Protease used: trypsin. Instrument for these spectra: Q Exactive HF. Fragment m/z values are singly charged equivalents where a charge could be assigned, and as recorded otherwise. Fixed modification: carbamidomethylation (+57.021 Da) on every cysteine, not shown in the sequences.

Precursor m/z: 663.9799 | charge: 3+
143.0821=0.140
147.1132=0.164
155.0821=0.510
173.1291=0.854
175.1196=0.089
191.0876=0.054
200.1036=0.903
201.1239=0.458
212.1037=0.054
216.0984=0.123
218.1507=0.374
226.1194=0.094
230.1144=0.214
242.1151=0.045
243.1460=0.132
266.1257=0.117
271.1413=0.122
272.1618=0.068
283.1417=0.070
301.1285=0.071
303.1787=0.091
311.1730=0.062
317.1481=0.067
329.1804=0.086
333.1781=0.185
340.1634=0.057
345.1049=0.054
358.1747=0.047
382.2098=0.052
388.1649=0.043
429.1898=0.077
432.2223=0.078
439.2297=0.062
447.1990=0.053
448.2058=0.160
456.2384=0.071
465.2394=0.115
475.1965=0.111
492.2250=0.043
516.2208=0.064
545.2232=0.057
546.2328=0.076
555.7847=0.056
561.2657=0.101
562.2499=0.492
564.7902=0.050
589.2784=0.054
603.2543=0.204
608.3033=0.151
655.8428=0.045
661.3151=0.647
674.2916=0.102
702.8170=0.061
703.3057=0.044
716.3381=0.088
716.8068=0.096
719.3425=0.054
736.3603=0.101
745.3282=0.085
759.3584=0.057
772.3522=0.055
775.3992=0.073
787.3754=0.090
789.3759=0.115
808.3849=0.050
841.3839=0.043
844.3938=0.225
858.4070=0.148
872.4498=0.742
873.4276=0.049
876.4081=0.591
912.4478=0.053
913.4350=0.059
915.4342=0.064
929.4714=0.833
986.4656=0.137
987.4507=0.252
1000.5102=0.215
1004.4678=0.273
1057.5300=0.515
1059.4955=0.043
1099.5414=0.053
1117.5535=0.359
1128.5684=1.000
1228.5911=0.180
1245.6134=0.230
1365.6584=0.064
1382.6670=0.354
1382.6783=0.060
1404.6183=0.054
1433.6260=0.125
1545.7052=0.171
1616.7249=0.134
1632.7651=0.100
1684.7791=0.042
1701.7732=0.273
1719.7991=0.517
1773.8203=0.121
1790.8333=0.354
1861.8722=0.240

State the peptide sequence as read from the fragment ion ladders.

The precursor's neutral mass is 1988.918 Da, given m/z 663.9799 and charge 3+.

Take water plus a proton (19.018) as the start and read the y series from the C-terminus:
y1 147.1132: +128.0954 = K
y2 218.1507: +71.0375 = A
y3 333.1781: +115.0274 = D
y4 448.2058: +115.0277 = D
y5 562.2499: +114.0441 = N
y6 661.3151: +99.0652 = V
y7 789.3759: +128.0608 = Q
y8 876.4081: +87.0322 = S
y9 1004.4678: +128.0597 = Q
y10 1117.5535: +113.0857 = L/I
y11 1245.6134: +128.0599 = Q
y12 1382.6670: +137.0536 = H
y14 1632.7651: +250.0981 = a gap that fits S + Y (order open)
y15 1719.7991: +87.0340 = S
y16 1790.8333: +71.0342 = A
y17 1861.8722: +71.0389 = A
From the final y ion to the whole peptide (MH+): 128.05 = a gap that fits Q, or A + G (order open)

b ions, from the N-terminus, starting at a proton (1.007):
b? 200.1036: +199.0963 = a gap that fits A + Q (order open)
b? 271.1413: +71.0377 = A
b? 358.1747: +87.0334 = S
b? 745.3282: +387.1535 = a gap, not read here
b? 986.4656: +241.1374 = a gap that fits L/I + Q (order open)

Combined: <gap 128.05>AAS<gap 250.0981>HQLQSQVNDDAK. These steps give only the mass of each gap. L stands for leucine or isoleucine, which have the same mass.

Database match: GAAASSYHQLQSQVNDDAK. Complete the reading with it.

Gap 128.05 -> GA (128.059)
Gap 250.0981 -> SY (250.095)
Its calculated mass is 1988.919 Da, and the precursor gives 1988.918.

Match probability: 99%
What each peak is:
- 143.0821: int. AA
- 147.1132: y1
- 200.1036: b3
- 201.1239: y2-NH3
- 212.1037: int. AAS-H2O
- 216.0984: int. QS
- 218.1507: y2
- 230.1144: int. AAS
- 243.1460: a4
- 266.1257: int. HQ
- 271.1413: b4
- 301.1285: int. YH
- 311.1730: int. LQS-H2O
- 317.1481: int. AASS
- 329.1804: int. LQS
- 333.1781: y3
- 340.1634: b5-H2O
- 345.1049: int. NDD
- 358.1747: b5
- 388.1649: int. SYH
- 429.1898: int. YHQ
- 448.2058: y4
- 475.1965: int. SSYH
- 516.2208: int. SYHQ
- 545.2232: y5-NH3
- 562.2499: y5
- 661.3151: y6
- 745.3282: b8
- 772.3522: y7-NH3
- 789.3759: y7
- 876.4081: y8
- 986.4656: b10
- 1004.4678: y9
- 1099.5414: y10-H2O
- 1117.5535: y10
- 1228.5911: y11-NH3
- 1245.6134: y11
- 1382.6670: y12
- 1632.7651: y14
- 1701.7732: y15-H2O
- 1719.7991: y15
- 1773.8203: y16-NH3
- 1790.8333: y16
- 1861.8722: y17